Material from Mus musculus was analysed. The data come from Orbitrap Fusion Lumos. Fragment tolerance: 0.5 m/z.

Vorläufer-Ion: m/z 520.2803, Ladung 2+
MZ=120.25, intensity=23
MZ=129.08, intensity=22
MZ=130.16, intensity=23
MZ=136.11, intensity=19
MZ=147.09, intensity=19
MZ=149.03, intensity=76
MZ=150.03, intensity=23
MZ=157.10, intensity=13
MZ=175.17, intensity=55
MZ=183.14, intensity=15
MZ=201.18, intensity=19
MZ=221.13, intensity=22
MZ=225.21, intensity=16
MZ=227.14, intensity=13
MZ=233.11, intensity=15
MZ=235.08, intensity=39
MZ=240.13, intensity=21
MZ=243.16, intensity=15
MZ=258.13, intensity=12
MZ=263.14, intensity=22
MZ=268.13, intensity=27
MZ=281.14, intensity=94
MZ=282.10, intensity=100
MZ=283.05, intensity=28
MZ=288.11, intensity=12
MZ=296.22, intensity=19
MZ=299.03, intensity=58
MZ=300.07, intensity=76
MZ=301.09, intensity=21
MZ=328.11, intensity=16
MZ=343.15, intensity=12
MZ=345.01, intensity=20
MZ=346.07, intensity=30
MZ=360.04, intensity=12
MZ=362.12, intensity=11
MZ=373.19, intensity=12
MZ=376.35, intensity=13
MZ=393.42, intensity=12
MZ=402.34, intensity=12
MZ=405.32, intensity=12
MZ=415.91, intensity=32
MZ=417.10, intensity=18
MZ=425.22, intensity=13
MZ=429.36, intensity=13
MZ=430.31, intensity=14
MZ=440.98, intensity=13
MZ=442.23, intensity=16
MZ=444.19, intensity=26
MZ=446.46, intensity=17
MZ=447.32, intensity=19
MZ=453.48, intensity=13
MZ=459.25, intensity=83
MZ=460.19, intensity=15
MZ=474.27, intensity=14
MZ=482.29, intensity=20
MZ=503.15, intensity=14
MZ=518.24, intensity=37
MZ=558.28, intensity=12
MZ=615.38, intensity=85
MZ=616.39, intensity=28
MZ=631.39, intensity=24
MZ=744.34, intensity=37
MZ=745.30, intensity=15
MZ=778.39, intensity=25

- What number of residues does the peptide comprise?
  Residues: 10.

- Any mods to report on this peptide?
  Yes, it has ammonia loss on the N-terminus.

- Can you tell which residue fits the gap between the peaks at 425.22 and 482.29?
  The gap comes to 57.07. The residue that fits is glycine (G), residue mass 57.02.

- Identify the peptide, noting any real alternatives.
  (-17.03)-QAIEGVGNLR
Probability: 0.99

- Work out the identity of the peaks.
  y6 at 615.38; y4 at 459.25; y1 at 175.17; y7 at 744.34; y6 isotope at 616.39; a3 at 268.13; b5 at 482.29; b3 at 296.22; y4-NH3 at 442.23; y7 isotope at 745.30; y4 isotope at 460.19; b2 at 183.14; y8++ at 429.36; y1-H2O at 157.10; b4 at 425.22; y5 at 558.28; y2 at 288.11; y3 at 402.34

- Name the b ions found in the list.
  b2, b3, b4 and b5.

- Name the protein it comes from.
  Transcription elongation factor SPT5 (Supt5h, O55201), residues 235 to 244.